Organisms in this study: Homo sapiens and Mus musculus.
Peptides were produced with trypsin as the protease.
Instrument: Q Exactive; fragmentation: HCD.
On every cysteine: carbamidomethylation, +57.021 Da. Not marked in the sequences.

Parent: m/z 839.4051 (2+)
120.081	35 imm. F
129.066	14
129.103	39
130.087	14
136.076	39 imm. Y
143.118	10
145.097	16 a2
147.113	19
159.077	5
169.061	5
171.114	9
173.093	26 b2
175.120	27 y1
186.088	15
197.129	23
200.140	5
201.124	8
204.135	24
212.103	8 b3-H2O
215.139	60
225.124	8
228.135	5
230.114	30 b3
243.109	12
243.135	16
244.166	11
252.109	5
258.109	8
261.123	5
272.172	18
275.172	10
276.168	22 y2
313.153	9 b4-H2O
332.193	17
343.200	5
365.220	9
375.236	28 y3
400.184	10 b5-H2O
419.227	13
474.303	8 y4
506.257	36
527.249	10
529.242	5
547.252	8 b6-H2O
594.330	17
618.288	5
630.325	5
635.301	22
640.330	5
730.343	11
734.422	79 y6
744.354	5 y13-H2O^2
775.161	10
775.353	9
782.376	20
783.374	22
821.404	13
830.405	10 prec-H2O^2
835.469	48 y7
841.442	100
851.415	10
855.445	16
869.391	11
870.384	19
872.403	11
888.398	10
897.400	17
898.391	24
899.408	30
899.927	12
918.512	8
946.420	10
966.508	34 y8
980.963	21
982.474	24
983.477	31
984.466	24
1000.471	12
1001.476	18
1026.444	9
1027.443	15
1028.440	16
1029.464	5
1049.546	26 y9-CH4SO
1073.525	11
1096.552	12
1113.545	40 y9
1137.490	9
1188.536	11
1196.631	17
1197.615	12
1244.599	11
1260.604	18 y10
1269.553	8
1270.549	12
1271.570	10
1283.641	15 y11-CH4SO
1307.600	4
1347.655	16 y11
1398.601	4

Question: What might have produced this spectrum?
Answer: {"TAGTSFM[+15.9949]MTPYVVTR": 0.95}

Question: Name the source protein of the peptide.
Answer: Mitogen-activated protein kinase 8 (MAPK8, P45983, Homo sapiens), residues 175 to 189 (not unique: other genes encoding it, 3).

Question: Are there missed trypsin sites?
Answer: Count: 0.

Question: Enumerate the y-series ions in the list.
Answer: y1, y2, y3, y4, y6, y7, y8, y9, y10 and y11.